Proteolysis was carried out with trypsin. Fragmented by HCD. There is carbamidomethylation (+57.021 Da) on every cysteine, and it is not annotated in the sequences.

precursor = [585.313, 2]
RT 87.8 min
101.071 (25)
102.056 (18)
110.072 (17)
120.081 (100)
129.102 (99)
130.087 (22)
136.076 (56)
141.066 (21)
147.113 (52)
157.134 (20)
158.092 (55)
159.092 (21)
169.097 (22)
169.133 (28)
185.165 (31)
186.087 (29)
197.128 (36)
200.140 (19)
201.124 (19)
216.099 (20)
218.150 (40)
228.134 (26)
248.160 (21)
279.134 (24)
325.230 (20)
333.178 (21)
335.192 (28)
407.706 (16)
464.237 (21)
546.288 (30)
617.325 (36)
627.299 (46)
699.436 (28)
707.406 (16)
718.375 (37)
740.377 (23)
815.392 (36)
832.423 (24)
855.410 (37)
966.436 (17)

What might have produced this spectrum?
[Gln->pyro-Glu]-QLLNTANVDAK
Confidence in the match: secure

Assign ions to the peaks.
  129.102 y1-H2O+
  147.113 y1+
  218.150 y2+
  718.375 y7+
  815.392 y8-NH3+
  197.128 a2+
  617.325 y6+
  546.288 y5+
  101.071 imm(Q)
  832.423 y8+
  130.087 y1-NH3+
  333.178 y3+
  200.140 y2-H2O+
  201.124 y2-NH3+
  407.706 y8-H2O++

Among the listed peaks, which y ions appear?
y1, y2, y3, y5, y6, y7 and y8.

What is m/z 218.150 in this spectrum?
m/z 218.150: y2+, the last 2 residues (AK), charge 1+.